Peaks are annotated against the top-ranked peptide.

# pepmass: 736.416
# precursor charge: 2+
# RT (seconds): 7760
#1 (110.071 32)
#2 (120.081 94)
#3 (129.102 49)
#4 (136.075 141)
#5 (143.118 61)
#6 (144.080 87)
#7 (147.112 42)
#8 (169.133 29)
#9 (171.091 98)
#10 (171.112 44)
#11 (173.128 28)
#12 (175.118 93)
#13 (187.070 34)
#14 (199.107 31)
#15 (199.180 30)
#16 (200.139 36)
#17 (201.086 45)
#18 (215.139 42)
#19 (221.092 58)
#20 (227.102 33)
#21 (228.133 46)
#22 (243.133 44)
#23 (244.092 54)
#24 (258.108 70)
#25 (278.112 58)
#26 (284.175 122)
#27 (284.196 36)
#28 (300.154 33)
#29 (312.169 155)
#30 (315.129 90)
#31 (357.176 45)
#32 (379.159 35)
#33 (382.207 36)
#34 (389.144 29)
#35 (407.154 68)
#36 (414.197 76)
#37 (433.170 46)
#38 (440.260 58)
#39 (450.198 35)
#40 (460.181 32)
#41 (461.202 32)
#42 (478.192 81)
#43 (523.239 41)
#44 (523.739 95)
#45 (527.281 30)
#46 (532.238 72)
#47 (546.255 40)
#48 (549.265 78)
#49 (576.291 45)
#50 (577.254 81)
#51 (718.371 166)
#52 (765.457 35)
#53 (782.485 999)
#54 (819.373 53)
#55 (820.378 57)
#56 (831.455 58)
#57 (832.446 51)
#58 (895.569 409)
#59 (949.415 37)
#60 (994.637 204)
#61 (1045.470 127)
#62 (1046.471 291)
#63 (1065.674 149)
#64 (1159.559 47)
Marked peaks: {"y(1)": 175.118, "y(7)": 782.485, "y(8)": 895.569, "y(9)": 994.637, "y(10)": 1065.674, "b(2)": 221.092, "b(3)": 278.112, "b(4)": 407.154, "b(5)": 478.192, "b(6)": 577.254, "y(7)-NH3": 765.457, "b(4)-H2O": 389.144, "b(5)-H2O": 460.181, "a(4)": 379.159, "a(5)": 450.198, "a(6)": 549.265, "int. GE": 187.070, "int. NI-CO": 200.139, "int. EA": 201.086, "int. NI": 228.133, "int. GGE": 244.092, "int. GEA": 258.108, "int. EAV": 300.154, "int. GGEA": 315.129, "int. GEAV": 357.176, "int. IPGN": 382.207, "Imm-Y": 136.075}
Putative peptide: YGGEAVIPGNIIIR
How sure: 0.99
Mods: none; Formula: C67H110N18O19; Share of listed intensity explained: 55%
Another precursor seems to contribute: GILENIIPSSTGAAK/2 at m/z 735.91, with y(1) 147.112, b(2) 171.112, b(3) 284.196, b(5) 527.281, y(8) 718.371, y(9) 831.455

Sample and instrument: The sample: organism: microbial mat metagenome (Epsilon- and Gammaproteobacteria); material: filamentous microbial biofilm; setting: shallow-water marine gas vent, about 3 m depth; extract: total protein, Laemmli buffer and urea, in-gel trypsin digest; method: label-free nanoLC-MS/MS, C18, Q Exactive HF, data-dependent acquisition. The digestion used trypsin.